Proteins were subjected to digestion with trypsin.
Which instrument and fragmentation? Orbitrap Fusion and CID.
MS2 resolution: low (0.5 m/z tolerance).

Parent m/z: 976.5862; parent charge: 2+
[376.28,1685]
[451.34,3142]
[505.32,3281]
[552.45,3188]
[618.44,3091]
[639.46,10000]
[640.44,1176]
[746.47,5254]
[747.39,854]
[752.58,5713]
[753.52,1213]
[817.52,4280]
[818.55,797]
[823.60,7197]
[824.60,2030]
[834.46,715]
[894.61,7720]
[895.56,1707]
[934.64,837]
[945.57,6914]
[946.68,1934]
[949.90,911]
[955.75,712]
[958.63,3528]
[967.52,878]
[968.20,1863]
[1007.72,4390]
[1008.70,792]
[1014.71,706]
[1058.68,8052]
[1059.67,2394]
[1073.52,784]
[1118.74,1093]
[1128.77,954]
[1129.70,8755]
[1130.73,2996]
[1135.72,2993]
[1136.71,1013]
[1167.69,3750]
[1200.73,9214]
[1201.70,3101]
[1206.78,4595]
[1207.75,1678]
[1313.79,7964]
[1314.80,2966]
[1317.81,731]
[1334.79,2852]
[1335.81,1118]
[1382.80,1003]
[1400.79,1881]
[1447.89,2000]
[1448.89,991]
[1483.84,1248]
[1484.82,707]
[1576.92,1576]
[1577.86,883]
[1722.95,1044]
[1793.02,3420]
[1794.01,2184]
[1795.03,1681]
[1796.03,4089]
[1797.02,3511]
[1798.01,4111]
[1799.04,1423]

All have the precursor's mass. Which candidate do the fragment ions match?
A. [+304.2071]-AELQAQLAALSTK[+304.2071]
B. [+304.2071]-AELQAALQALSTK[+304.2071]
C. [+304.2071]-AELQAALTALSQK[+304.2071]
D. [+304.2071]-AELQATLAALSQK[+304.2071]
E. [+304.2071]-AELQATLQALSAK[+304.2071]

The peptide is [+304.2071]-AELQAQLAALSTK[+304.2071] (A). Matching the b and y ions to the spectrum gives 23 for A, 19 for B, 11 for C, 11 for D and 11 for E.

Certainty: 99%
Peak assignments: 639.46 -> y3; 1200.73 -> b9; 1129.70 -> b8; 1058.68 -> b7; 1313.79 -> b10; 894.61 -> y6; 823.60 -> y5; 945.57 -> b6; 752.58 -> y4; 746.47 -> b4; 1206.78 -> y9; 1007.72 -> y7; 817.52 -> b5; 505.32 -> b2; 552.45 -> y2; 451.34 -> y1; 1201.70 -> b9 13C; 618.44 -> b3; 1130.73 -> b8 13C; 1135.72 -> y8; 1314.80 -> b10 13C; 1334.79 -> y10; 1059.67 -> b7 13C; 824.60 -> y5 13C; 1447.89 -> y11; 946.68 -> b6 13C; 1400.79 -> b11; 895.56 -> y6 13C; 376.28 -> b1; 1207.75 -> y9 13C; 1576.92 -> y12; 1483.84 -> b12-18; 753.52 -> y4 13C; 640.44 -> y3 13C; 1335.81 -> y10 13C; 1118.74 -> y8-17; 1136.71 -> y8 13C; 1382.80 -> b11-18; 1448.89 -> y11 13C; 1577.86 -> y12 13C; 967.52 -> prec-18^2+; 747.39 -> b4 13C; 818.55 -> b5 13C; 1008.70 -> y7 13C; 1317.81 -> y10-17